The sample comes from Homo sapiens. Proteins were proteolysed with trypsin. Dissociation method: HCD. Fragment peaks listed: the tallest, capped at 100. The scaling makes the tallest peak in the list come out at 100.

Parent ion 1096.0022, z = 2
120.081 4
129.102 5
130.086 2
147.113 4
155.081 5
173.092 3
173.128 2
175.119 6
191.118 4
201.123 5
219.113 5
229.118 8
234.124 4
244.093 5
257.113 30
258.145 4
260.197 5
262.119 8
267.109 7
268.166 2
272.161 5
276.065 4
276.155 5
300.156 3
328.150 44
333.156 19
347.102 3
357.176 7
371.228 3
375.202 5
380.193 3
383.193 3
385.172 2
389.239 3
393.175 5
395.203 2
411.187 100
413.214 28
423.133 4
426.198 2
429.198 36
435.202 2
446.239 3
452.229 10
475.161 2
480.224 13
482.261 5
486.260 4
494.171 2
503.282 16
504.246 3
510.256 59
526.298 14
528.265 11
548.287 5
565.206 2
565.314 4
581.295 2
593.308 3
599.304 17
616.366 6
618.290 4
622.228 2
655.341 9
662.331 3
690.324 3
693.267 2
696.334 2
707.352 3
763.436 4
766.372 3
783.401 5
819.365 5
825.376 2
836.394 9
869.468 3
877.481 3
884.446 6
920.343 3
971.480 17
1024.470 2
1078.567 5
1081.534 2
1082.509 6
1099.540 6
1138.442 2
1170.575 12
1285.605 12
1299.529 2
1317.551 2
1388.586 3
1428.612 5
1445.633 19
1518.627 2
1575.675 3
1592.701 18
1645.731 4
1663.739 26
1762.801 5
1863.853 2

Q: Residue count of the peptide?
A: The peptide is 19 residues long.

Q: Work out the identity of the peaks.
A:
y1+ 147.113
y2+ 276.155
y3+ 413.214
y4+ 526.298
y5+ 655.341
y6+ 783.401
y7+ 884.446
y8+ 971.480
y9+ 1099.540
y10+ 1170.575
y11+ 1285.605
y12+ 1445.633
y13+ 1592.701
y14+ 1663.739
y15+ 1762.801
y16+ 1863.853
b2+ 257.113
b3+ 328.150
b4+ 429.198
b5+ 528.265
b6+ 599.304
y1-H2O+ 129.102
y1-NH3+ 130.086
y2-H2O+ 258.145
y3-H2O+ 395.203
y6-NH3+ 766.372
y9-H2O+ 1081.534
y9-NH3+ 1082.509
y12-NH3+ 1428.612
y13-NH3+ 1575.675
y14-H2O+ 1645.731
b4-H2O+ 411.187
b5-H2O+ 510.256
b6-H2O+ 581.295
a2+ 229.118
a3+ 300.156
internal AT-H2O 155.081
internal AT 173.092
internal TV-CO 173.128
internal AF-CO 191.118
internal TV 201.123
internal AF 219.113
internal HE 267.109
internal VAT 272.161
internal C[+57.0215]D 276.065
internal C[+57.0215]DA 347.102
internal VATV 371.228
internal EIH 380.193
internal FC[+57.0215]D 423.133
internal C[+57.0215]DAQ 475.161
internal AFC[+57.0215]D 494.171
imm F 120.081

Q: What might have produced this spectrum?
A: [+42.0106]-DVATVAFC[+57.0215]DAQSTQEIHEK - 99%

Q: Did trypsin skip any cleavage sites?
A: None were missed.

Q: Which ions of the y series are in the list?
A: y1, y2, y3, y4, y5, y6, y7, y8, y9, y10, y11, y12, y13, y14, y15 and y16.

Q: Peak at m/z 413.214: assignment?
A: The annotation at m/z 413.214 is y3+, which stands for the last 3 residues (HEK), charge 1+.